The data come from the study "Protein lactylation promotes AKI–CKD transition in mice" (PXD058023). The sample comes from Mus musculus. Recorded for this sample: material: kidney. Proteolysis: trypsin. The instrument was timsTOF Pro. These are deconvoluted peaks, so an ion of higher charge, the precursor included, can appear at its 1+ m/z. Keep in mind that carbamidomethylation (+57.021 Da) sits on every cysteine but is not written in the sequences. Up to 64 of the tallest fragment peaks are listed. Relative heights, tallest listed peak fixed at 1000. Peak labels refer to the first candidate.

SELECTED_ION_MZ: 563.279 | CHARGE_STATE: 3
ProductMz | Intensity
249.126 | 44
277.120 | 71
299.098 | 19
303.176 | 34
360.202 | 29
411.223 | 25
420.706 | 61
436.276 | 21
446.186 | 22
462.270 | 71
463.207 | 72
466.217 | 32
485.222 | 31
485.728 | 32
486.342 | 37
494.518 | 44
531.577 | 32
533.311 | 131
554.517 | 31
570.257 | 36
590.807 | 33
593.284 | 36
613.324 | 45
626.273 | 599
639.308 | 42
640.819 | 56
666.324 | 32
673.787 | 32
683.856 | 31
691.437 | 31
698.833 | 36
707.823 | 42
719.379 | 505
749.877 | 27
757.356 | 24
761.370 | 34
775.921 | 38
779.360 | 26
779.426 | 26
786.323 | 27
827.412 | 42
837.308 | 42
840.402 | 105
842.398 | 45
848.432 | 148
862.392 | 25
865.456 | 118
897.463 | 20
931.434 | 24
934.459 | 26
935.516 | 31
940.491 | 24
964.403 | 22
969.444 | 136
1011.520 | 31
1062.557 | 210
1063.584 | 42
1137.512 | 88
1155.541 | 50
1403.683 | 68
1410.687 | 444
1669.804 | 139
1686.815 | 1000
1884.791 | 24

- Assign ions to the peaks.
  {"303.176": "y2 +QR", "463.207": "y3 +C", "626.273": "y4 +Y", "840.402": "y5 +K(+86.04)", "420.706": "y5++", "969.444": "y6 +E", "485.222": "y6++", "1155.541": "y7 +W", "698.833": "y10++ +GLA", "462.270": "b4", "533.311": "b5 +A", "719.379": "b6 +W", "360.202": "b6++", "848.432": "b7 +E", "1062.557": "b8 +K(+86.04)", "613.324": "b9++ +Y", "757.356": "b11++ +CQ", "446.186": "y3-NH3", "1137.512": "y7-H2O", "485.728": "y6++ iso1"}

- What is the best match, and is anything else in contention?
  KYGLAWEK(+86.04)YCQR - high

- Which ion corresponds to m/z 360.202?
  For m/z 360.202, the assignment is b6++: the first 6 residues (KYGLAW), charge 2+.

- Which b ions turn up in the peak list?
  b4, b5, b6, b7, b8, b9 and b11.

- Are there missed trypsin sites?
  Count: 1. Location: after K1.

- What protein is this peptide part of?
  Delta(14)-sterol reductase LBR (Lbr, Q3U9G9), residues 605 to 616; it is shared, with other genes numbering 1.